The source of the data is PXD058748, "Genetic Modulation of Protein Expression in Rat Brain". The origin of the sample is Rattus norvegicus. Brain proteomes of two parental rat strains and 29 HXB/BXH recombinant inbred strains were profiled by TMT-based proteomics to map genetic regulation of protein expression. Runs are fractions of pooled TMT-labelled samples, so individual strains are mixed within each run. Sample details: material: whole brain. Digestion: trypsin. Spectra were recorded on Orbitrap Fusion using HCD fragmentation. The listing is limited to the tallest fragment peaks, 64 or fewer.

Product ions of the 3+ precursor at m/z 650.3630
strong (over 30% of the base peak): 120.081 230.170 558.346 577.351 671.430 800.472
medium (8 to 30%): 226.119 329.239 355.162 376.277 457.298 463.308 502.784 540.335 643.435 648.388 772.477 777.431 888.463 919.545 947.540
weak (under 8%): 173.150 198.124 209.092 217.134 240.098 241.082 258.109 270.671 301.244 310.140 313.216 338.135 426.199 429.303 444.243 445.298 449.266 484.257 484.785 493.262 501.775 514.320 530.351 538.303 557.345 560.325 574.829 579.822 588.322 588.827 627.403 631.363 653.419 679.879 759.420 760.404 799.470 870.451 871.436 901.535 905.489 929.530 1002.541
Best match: [TMT6plex]-VQTLEFPQEANSK[TMT6plex] 99%
PTMs: a TMT 6/10/11-plex tag on the N-terminus and a TMT 6/10/11-plex tag on K13
Theoretical neutral mass: 1948.0671 Da
Mass error: +0.0 ppm
Share of listed intensity explained: 88%
Bond coverage: 12 of 12
Precursor neutral mass: 1948.067 Da
Peak assignments: 120.081: immonium F | 198.124: int(PQ-CO) | 226.119: int(PQ) | 230.170: whole tag | 240.098: int(QE-H2O) | 258.109: int(QE) | 301.244: a1 | 329.239: b1 | 355.162: int(PQE) | 376.277: y1 | 426.199: int(PQEA) | 429.303: a2 | 444.243: y6-H2O++ | 445.298: y2-H2O | 457.298: b2 | 463.308: y2 | 493.262: y7-NH3++ | 501.775: y7++ | 530.351: a3 | 540.335: b3-H2O | 558.346: b3 | 560.325: y3-NH3 | 577.351: y3 | 631.363: y4-NH3 | 643.435: a4 | 648.388: y4 | 653.419: b4-H2O | 671.430: b4 | 759.420: y5-H2O | 760.404: y5-NH3 | 772.477: a5 | 777.431: y5 | 800.472: b5 | 888.463: y6-NH3 | 905.489: y6 | 919.545: a6 | 929.530: b6-H2O | 947.540: b6 | 1002.541: y7